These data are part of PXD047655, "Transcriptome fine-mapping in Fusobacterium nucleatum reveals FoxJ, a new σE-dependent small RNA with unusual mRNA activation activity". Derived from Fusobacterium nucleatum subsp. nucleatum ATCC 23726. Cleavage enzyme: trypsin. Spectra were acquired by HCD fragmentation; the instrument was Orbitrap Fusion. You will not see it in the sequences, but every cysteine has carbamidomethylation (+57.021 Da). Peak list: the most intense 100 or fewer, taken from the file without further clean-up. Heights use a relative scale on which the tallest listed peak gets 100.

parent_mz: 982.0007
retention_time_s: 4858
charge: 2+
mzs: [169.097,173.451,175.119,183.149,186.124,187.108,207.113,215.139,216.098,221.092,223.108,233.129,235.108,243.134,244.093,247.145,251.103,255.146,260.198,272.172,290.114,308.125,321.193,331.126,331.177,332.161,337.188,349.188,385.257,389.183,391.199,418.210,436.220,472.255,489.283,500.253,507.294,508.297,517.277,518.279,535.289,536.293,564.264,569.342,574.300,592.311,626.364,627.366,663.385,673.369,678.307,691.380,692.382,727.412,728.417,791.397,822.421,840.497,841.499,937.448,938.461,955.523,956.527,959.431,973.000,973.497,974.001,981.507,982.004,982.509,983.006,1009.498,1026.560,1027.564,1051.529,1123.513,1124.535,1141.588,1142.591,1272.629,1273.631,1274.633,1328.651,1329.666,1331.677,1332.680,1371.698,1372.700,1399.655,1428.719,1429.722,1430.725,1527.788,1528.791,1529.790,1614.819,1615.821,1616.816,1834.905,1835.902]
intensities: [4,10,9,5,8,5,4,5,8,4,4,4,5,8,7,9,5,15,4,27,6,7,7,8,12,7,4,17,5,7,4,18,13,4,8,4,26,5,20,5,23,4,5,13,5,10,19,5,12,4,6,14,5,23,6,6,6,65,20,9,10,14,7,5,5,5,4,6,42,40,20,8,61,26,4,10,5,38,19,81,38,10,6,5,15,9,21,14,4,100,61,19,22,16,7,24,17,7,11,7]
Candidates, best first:
  KGYSVGVMDADITGPSIPR (0.99)
Elemental formula: C85H139N23O28S
Error: -0.6 ppm
Matched intensity: 86%
Order not fixed by the main ion series: P15-S16
What each peak is: 1428.719 y14 | 1272.629 y12 | 840.497 y8 | 1026.560 y10 | 1429.722 y14 iso1 | 982.004 precursor^2+ | 982.509 precursor^2+ iso1 | 1141.588 y11 | 1273.631 y12 iso1 | 272.172 y2 | 507.294 a5 | 1027.564 y10 iso1 | 1614.819 y16 | 535.289 b5 | 727.412 y7 | 1527.788 y15 | 1371.698 y13 | 983.006 precursor^2+ iso2 | 841.499 y8 iso1 | 517.277 b5-18 | 1430.725 y14 iso2 | 626.364 y6 | 1142.591 y11 iso1 | 418.210 b4-18 | 349.188 b3 | 1615.821 y16 iso1 | 1528.791 y15 iso1 | 255.146 y2-17 | 955.523 y9 | 691.380 b7 | 1372.700 y13 iso1 | 569.342 y5 | 436.220 b4 | 663.385 a7 | 331.177 b3-18 | 1834.905 y18 | 592.311 b6 | 1274.633 y12 iso2 | 1123.513 b11 | 175.119 y1 | 937.448 b9 | 186.124 b2 | 332.161 b3-17 | 956.527 y9 iso1 | 321.193 a3 | 1616.816 y16 iso2 | 308.125 internal-GYS | 1835.902 y18 iso1 | 1529.790 y15 iso2 | 290.114 internal-GYS-18 | 728.417 y7 iso1 | 822.421 b8 | 692.382 b7 iso1 | 973.497 precursor-18^2+ iso1 | 215.139 internal-IT | 627.366 y6 iso1 | 508.297 a5 iso1 | 251.103 internal-YS | 385.257 y3 | 973.000 precursor-18^2+ | 518.279 b5-18 iso1 | 187.108 internal-SV | 574.300 b6-18 | 974.001 precursor-18^2+ iso2 | 223.108 internal-YS-28 | 673.369 b7-18 | 536.293 b5 iso1 | 221.092 internal-GY | 169.097 b2-17